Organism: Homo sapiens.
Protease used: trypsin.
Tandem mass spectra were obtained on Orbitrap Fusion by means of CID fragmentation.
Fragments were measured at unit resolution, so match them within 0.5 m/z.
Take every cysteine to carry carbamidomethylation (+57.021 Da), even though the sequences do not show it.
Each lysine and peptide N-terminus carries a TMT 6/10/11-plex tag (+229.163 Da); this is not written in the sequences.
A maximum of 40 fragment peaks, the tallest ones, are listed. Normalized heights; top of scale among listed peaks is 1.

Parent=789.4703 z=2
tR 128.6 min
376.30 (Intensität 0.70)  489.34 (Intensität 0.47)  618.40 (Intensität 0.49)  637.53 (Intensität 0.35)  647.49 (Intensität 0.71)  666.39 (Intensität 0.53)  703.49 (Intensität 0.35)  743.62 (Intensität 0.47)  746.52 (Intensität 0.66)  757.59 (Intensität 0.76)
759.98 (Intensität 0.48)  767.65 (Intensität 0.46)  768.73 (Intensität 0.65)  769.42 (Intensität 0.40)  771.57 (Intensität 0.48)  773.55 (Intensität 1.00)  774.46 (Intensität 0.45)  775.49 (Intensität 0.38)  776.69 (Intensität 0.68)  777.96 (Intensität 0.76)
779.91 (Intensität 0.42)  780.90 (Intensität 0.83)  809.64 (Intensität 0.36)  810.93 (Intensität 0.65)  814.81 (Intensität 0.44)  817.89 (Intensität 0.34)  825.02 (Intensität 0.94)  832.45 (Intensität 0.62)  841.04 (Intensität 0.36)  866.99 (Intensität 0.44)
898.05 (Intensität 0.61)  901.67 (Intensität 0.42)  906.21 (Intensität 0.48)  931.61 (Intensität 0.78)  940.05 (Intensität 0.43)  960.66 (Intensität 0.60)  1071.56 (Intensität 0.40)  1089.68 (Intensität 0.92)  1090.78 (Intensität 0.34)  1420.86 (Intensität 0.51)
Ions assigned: 376.30 [y_1], 647.49 [y_4], 746.52 [y_5], 960.66 [y_7], 1089.68 [y_8], 618.40 [b_3], 832.45 [b_5], 931.61 [b_6], 1071.56 [b_8-H2O], 489.34 [y_2 or b_2], 1090.78 [y_8 M+1]
Peptide call: CVETIVSAIK
How sure: very strong
Chemical formula: C64[13C]8H126N14[15N]2O20S; Share of listed intensity explained: 30%; Bond coverage: 5 of 9; Source protein: Protein mono-ADP-ribosyltransferase PARP14 (PARP14, Q460N5); Precursor neutral mass: 1576.926 Da; Stretches of unproven order: C1-V2, T4-I5, S7-I9